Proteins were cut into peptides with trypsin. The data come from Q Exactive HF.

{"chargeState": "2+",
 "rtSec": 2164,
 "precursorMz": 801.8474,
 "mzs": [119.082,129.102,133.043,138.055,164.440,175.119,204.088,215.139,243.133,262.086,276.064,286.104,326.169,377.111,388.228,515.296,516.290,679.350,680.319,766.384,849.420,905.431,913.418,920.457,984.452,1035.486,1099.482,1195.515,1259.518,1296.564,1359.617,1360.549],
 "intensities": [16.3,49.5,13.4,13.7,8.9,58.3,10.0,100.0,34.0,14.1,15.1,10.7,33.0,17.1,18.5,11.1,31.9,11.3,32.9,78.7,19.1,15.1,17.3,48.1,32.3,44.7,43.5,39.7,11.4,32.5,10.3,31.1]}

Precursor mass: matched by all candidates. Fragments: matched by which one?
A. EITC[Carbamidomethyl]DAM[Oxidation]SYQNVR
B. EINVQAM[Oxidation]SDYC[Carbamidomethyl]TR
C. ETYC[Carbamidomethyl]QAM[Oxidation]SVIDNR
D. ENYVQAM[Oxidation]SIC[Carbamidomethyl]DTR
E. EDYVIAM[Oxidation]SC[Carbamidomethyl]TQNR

A
Matches (b and y ions) = 11 for A, 3 for B, 1 for C, 2 for D and 1 for E.

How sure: firm
Fragment ions:
Imm-C(cam): 133.043
y1: 175.119
a2: 215.139
b2: 243.133
internal TC[Carbamidomethyl]: 262.086
internal C[Carbamidomethyl]D: 276.064
b3-H2O: 326.169
internal TC[Carbamidomethyl]D: 377.111
y3: 388.228
y4: 516.290
y5: 679.350
y6: 766.384
y7-CH4SO: 849.420
y7: 913.418
y8-CH4SO: 920.457
y8: 984.452
y9-CH4SO: 1035.486
y9: 1099.482
y10-CH4SO: 1195.515
y10: 1259.518
y11-CH4SO: 1296.564
y11: 1360.549